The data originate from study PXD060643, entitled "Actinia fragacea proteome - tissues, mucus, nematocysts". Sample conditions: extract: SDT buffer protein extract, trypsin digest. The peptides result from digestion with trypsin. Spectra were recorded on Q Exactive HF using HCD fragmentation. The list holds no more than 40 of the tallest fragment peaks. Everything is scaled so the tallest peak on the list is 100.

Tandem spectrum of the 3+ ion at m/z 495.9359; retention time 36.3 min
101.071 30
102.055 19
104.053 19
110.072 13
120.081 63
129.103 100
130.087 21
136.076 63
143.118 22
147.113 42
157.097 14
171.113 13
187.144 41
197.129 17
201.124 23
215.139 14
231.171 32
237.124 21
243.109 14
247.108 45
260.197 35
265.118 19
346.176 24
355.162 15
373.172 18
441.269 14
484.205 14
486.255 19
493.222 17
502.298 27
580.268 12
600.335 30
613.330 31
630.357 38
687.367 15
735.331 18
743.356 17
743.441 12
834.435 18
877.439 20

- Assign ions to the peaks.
  m/z 147.113: y1
m/z 260.197: y2
m/z 502.298: y4
m/z 630.357: y5
m/z 743.441: y6
m/z 373.172: b3
m/z 486.255: b4
m/z 743.356: b6
m/z 129.103: y1-H2O
m/z 130.087: y1-NH3
m/z 613.330: y5-NH3
m/z 355.162: b3-H2O
m/z 101.071: Imm-Q
m/z 102.055: Imm-E

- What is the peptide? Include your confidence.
  DKEIQELQNQLK (99%)

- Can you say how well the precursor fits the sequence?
  That is an error of +1.6 ppm, since the calculated m/z is 495.9351.